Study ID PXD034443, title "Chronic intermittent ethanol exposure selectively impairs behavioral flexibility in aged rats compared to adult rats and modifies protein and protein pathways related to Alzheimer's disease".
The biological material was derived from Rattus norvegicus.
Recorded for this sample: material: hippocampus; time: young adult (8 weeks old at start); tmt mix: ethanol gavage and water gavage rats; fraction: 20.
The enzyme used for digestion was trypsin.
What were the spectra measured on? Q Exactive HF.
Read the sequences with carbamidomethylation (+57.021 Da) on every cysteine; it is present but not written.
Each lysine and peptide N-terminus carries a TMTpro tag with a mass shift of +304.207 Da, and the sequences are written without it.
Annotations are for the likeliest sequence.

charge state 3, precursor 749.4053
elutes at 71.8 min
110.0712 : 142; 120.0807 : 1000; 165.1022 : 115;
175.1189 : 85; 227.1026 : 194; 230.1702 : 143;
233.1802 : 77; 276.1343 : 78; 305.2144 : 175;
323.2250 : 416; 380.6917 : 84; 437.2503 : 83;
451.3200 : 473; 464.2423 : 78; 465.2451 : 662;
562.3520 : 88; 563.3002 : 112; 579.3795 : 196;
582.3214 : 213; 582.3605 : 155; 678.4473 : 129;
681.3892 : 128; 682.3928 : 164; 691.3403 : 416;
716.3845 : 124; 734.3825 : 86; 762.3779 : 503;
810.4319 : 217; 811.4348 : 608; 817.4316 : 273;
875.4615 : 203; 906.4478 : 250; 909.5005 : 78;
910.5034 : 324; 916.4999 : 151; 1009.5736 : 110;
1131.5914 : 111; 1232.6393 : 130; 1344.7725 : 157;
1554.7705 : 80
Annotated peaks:
| m/z | ion |
|---|---|
| 451.3200 | y1 +K |
| 579.3795 | y2 +Q |
| 678.4473 | y3 +V |
| 582.3214 | b3 +GGY |
| 681.3892 | b4 +V |
| 810.4319 | b5 +E |
| 909.5005 | b6 +V |
| 562.3520 | y2-NH3 |
| 305.2144 | cleaved tag |
Plausible peptides: {"GGYVEVVNMDAEVQK": "99%"}
Formula: C86[13C]14H162N20[15N]4O31S
Calculated monoisotopic mass: 2245.1910 Da
Precursor error: +1.4 ppm
From protein: Alanine aminotransferase 1 (Gpt, P25409)
Protein positions: 324-338
Organism: Rattus norvegicus
Measured neutral mass: 2245.194 Da
Order not shown by the fragments: G1-Y3, V7-E12